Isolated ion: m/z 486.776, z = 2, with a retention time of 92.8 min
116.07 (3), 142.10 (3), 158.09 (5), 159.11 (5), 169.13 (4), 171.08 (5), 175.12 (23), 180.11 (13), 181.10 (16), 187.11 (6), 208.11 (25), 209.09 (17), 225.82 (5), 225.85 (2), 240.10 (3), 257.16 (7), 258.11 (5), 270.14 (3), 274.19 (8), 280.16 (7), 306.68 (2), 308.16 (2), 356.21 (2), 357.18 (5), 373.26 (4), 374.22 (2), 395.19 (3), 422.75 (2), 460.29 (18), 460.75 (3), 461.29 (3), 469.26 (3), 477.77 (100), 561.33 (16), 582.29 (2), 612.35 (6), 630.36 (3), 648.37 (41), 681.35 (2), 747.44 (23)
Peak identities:
ion	m/z
y1 +R	175.12
y2 +V	274.19
y3 +V	373.26
y5 +TS	561.33
y6 +S	648.37
y7 +V	747.44
y7^2+	374.22
y8^2+ +P	422.75
y1-17	158.09
y2-17	257.16
y6-18	630.36
b2-18	208.11
b2-17	209.09
b3-17	308.16
b4-17	395.19
b6-18	582.29
b7-18	681.35
precursor-18^2+	477.77
int(VS-28)	159.11
int(VS)	187.11
Best hit: QPVSTSVVR
Reliability: 0.99
Formula: C41H73N13O14
Explained intensity: 73%
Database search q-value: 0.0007
From protein: AT-rich interactive domain-containing protein 2 (ARID2, Q68CP9)
Position in protein: 615-623
Organism: Homo sapiens
Observed mass: 971.537 Da
Termini: one end was not made by the enzyme
Order not shown by the fragments: T5-S6

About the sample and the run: The sample was taken from Homo sapiens. Experimental condition: strain: Expi293F; material: purified recombinant PBAF complex bound to acetylated nucleosome; treatment: DSS cross-linking with ADP-BeF3. The proteins underwent trypsin digestion. Tandem mass spectra were obtained on Q Exactive by means of HCD fragmentation.